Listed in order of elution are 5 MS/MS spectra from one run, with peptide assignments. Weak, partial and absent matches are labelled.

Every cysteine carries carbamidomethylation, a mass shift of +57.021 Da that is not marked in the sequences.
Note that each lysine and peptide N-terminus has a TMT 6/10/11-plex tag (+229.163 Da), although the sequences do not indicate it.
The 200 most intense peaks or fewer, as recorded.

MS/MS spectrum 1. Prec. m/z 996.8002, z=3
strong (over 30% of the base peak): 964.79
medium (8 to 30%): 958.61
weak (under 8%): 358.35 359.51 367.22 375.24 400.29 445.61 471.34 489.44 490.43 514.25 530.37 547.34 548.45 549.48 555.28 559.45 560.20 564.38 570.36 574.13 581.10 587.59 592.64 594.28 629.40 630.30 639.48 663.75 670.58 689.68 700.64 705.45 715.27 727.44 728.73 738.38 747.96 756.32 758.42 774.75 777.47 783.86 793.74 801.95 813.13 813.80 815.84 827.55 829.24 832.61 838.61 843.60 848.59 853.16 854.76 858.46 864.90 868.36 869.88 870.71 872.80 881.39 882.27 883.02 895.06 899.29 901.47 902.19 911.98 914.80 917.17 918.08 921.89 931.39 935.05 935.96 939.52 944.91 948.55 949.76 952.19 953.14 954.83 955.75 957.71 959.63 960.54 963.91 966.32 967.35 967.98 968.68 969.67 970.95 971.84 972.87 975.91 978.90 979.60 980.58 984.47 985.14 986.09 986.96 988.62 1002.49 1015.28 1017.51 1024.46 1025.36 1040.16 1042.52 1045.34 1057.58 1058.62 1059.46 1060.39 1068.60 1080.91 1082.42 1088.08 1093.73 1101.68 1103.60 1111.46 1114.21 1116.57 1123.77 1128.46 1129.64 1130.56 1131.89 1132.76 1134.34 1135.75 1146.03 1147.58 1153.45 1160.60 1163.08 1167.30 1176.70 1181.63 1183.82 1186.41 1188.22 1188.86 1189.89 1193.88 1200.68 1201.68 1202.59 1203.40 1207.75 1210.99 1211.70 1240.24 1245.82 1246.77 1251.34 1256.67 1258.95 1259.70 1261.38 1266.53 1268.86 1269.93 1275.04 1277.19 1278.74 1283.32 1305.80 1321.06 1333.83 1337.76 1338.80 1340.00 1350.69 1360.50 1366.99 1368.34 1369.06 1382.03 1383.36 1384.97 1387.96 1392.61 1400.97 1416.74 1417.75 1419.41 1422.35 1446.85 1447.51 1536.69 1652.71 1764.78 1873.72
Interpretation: QSSDS[Phospho]ELMAQQHHAASTGLASAAGPAR
Posterior probability: 40%
Other contenders: QS[Phospho]SDSELMAQQHHAASTGLASAAGPAR (25%); QSS[Phospho]DSELMAQQHHAASTGLASAAGPAR (20%)
Peak annotations (top candidate): b7-H3PO4 or y20-NH3++ (958.61), b15++ (966.32), b4-NH3 (630.30), b20-H3PO4++ (1131.89)

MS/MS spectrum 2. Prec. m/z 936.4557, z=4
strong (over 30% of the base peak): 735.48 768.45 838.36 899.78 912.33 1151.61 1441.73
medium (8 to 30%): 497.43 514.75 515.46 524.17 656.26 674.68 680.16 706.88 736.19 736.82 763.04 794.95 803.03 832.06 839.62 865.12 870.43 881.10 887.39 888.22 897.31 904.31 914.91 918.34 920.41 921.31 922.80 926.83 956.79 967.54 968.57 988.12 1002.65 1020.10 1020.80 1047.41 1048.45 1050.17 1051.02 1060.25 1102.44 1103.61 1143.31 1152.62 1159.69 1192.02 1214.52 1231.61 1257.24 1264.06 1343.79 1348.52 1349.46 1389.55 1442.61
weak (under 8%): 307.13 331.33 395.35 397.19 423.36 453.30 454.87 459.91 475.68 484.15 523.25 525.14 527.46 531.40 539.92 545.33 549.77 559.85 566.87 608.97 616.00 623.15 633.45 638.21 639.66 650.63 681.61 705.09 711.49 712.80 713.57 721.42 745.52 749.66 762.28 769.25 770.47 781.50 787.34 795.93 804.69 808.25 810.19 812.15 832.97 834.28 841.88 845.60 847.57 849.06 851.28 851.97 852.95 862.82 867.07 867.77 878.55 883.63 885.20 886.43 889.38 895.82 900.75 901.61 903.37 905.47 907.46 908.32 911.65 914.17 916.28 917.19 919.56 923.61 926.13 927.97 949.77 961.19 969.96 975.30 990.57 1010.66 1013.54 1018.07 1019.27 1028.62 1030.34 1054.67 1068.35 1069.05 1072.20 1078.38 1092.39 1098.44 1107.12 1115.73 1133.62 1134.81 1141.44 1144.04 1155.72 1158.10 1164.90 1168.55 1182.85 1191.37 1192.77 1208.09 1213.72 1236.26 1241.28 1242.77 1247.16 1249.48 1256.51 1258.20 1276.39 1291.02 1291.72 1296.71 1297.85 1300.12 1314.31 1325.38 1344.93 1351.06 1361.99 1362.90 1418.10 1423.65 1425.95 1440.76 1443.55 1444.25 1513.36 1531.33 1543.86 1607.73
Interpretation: not identified

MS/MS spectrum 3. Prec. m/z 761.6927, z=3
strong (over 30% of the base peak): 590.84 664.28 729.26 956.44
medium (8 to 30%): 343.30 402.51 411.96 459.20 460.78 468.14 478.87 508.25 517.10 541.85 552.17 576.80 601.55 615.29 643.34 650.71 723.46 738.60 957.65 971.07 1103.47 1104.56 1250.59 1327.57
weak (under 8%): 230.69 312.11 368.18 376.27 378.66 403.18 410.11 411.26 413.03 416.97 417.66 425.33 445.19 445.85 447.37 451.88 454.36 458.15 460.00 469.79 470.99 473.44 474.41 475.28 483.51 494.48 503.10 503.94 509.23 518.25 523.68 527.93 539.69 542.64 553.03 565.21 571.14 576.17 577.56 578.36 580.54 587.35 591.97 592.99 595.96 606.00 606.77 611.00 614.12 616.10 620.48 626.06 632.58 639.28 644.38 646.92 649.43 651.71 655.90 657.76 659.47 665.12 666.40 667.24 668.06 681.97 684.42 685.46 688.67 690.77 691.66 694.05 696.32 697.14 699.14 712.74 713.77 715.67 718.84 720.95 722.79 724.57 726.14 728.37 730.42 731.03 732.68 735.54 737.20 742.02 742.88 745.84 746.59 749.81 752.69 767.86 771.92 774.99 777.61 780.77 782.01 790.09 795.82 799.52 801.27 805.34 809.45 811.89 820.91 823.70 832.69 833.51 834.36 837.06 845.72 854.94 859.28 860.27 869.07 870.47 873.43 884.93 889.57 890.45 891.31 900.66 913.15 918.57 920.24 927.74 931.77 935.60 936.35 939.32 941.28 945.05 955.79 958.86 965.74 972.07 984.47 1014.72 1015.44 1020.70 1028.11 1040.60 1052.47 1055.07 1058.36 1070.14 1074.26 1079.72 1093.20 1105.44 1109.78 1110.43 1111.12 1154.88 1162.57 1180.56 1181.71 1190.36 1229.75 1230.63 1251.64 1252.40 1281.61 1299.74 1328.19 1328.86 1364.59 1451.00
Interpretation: ALS[Phospho]HDSIFFPESGQDPAR
Posterior probability: 95%
Elemental formula: C95[13C]4H149N25[15N]O34P
Intensity explained: 52%
Bond coverage: 7 of 17
Order taken from the database: A1-S6, P10-S12, G13-Q14, P16-R18
Peak annotations: prec-H3PO4+++ (729.26), y9 (956.44), b8++ (590.84), b9++ (664.28), b8-H3PO4++ (541.85), y9++ (478.87), y10 (1103.47), b7-H2O++ (508.25), b9-H3PO4++ (615.29), y11 (1250.59), y10 isotope (1104.56), y10++ (552.17), b15++ (971.07), b6++ (460.78), y3 (343.30), b9 (1327.57), y6 (643.34), b6-H3PO4++ (411.96), b7-H3PO4++ (468.14), b8 (1180.56), b5-H3PO4++ (368.18), y11 isotope (1251.64), b11-H3PO4++ (728.37), b7-H2O (1015.44), b8 isotope (1181.71), y4 (458.15), b12++ (820.91), b9-H3PO4 (1229.75), b12-H3PO4++ (771.92), y6 isotope (644.38)

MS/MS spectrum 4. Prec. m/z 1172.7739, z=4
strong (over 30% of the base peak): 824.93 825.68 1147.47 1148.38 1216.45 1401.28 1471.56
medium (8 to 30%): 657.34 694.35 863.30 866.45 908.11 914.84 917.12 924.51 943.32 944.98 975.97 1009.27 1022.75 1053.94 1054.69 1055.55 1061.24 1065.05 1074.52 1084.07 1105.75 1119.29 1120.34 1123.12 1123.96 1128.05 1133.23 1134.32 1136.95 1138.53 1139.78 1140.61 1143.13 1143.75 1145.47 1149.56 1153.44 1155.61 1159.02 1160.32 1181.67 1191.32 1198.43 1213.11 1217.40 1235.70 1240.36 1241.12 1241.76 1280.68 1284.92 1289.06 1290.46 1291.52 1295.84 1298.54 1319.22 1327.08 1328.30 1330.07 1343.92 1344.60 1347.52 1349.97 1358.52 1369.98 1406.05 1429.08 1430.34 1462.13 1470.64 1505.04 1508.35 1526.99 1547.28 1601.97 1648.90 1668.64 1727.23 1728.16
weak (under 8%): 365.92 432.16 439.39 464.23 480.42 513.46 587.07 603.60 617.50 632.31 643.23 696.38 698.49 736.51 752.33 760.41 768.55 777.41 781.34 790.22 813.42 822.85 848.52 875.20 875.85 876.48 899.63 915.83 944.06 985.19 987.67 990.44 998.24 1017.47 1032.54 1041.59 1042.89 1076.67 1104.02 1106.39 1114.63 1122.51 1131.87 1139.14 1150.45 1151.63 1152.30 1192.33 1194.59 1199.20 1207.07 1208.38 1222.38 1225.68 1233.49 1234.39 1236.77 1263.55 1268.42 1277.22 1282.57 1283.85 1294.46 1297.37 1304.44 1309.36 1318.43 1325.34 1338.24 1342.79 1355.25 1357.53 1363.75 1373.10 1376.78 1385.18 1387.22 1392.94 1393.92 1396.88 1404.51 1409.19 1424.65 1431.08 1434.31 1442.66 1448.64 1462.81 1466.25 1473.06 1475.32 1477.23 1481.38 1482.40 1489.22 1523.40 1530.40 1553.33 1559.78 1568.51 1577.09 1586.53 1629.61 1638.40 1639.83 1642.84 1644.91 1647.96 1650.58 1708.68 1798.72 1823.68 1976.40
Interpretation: KTGQIWPSDGDSTFQGEADSSFGT[Phospho]PPGYGCAADQAEEQR via the M+2 peak
Posterior probability: 30%
Other contenders: anything else (70%)
Peak annotations: b9 (1471.56), y15++ (824.93), y11-H2O (1216.45), y24++ (1290.46), b19++ (1240.36), y24-H3PO4++ or a7 (1241.76), b6-NH3 (1155.61), y11-H2O isotope (1217.40), y15 (1648.90), b21++ (1327.08), y23-H3PO4++ (1213.11), b23++ (1429.08), b28++ (1727.23), y19++ (1061.24), y16-H3PO4++ or b12++ (866.45), y5 (632.31), y11 (1234.39), y6 (760.41), y3 (432.16)

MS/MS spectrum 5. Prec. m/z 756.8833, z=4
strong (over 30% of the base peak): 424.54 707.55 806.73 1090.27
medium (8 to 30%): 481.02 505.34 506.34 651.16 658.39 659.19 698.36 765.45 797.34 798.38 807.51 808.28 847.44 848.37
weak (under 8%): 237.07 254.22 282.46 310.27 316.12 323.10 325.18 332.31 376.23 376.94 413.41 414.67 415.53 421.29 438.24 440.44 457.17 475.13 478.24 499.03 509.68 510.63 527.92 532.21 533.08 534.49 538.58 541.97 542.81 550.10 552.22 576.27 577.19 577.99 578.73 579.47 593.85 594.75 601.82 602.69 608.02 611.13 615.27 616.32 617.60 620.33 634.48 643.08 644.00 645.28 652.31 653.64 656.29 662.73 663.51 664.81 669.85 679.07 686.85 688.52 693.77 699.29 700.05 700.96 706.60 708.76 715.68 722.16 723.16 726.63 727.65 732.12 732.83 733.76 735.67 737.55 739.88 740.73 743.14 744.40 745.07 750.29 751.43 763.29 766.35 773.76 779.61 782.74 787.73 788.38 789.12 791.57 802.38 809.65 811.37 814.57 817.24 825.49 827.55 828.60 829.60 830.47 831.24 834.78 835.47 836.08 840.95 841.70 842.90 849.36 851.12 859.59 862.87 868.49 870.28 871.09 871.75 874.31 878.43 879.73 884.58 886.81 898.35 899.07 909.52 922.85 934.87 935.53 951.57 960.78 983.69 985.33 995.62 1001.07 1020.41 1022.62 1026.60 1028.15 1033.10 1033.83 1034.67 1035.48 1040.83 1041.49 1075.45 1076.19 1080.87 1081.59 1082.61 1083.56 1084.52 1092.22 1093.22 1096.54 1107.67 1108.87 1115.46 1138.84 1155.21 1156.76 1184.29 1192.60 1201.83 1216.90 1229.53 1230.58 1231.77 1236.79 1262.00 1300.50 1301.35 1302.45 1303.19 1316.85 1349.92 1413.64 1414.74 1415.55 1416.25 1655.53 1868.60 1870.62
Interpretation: not identified

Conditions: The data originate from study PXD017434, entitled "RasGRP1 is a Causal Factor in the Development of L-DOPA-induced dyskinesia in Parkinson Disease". Sample species: Mus musculus. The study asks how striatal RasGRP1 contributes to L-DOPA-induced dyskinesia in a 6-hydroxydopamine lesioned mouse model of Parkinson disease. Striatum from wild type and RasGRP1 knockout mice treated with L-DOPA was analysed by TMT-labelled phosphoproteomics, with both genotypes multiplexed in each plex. Sample conditions: material: striatum; treatment: L-DOPA; extract: phosphopeptide enrichment (Fe-NTA). Digested with trypsin. Fragment spectra were generated by CID and measured on Orbitrap Fusion. The fragment scans are low resolution (about ±0.5 m/z).